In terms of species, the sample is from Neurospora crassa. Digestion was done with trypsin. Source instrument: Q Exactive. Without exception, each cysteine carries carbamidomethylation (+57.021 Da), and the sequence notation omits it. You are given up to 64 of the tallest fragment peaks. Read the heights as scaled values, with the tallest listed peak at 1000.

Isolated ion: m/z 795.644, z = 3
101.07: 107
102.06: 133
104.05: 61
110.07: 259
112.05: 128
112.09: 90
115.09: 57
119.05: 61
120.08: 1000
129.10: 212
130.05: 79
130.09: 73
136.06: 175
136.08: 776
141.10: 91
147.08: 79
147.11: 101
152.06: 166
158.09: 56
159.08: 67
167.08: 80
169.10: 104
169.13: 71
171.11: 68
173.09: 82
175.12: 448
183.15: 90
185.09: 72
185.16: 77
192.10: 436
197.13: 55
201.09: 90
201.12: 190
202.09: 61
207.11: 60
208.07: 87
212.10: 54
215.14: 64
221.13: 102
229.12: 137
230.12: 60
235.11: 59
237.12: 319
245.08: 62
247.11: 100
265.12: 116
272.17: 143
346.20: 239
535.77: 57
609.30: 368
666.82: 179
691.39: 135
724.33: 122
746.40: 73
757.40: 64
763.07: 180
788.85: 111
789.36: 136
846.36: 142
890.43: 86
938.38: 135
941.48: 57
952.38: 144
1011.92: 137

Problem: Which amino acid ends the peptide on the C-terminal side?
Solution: Arginine, symbol R.

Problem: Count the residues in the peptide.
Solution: Length: 19 residues.

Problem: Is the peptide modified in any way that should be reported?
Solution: Yes, the peptide is modified: phosphorylation on S4.

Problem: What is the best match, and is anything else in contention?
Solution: YTFS[+79.9663]DDEDDFYTDSTATRR
Reliability: high

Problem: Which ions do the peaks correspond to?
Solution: imm E (102.06); imm R-NH3 (112.09); imm F (120.08); imm Y (136.08); y(1)-NH3 (158.09); internal-TA (173.09); y(1) (175.12); a(2) (237.12); internal-DE (245.08); b(2)-H2O (247.11); b(2) (265.12); y(6)++ (346.20); y(9)++ (535.77); y(10)++ (609.30); y(11)++ (666.82); y(6) (691.39); y(12)++ (724.33); y(13)++ (788.85); y(13)++ M+1 (789.36); y(14)++ (846.36); y(8)-NH3 (890.43); y(16)-H3PO4++ (938.38); y(17)-H3PO4++ (1011.92)

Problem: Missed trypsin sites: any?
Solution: The peptide has 1, after R18.

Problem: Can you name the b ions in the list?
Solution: b2.

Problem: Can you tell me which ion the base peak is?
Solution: The ion imm F accounts for m/z 120.08: the immonium ion of phenylalanine.

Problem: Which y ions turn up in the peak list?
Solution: y1, y6, y9, y10, y11, y12, y13 and y14.